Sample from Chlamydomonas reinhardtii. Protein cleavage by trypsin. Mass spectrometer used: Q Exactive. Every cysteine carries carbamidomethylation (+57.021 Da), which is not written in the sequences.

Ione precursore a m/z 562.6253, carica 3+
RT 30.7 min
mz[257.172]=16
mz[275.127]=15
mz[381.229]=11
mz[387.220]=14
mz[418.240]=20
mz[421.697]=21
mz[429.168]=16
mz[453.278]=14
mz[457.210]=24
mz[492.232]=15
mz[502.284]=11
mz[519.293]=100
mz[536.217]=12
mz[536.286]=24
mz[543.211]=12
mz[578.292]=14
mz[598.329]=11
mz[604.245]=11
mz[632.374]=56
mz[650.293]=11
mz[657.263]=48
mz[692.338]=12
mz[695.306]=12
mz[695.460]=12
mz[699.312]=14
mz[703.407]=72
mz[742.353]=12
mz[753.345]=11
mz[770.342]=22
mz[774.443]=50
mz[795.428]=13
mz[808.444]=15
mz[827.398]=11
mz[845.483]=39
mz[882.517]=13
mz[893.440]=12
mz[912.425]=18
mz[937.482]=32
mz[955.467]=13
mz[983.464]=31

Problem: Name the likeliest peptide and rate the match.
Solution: AGGGADGGGGLAAAAITATAR
ID confidence: confident, 99%

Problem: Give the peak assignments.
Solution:
ion	m/z
y4	418.240
b6	429.168
y5	519.293
b8	543.211
y6	632.374
b10	657.263
y7	703.407
b11	770.342
y8	774.443
y9	845.483
b13	912.425
b14	983.464

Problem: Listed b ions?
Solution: b6, b8, b10, b11, b13 and b14.

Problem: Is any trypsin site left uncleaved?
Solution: No site was missed.

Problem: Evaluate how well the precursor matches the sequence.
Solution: A theoretical m/z of 562.6237 puts the error at +2.9 ppm.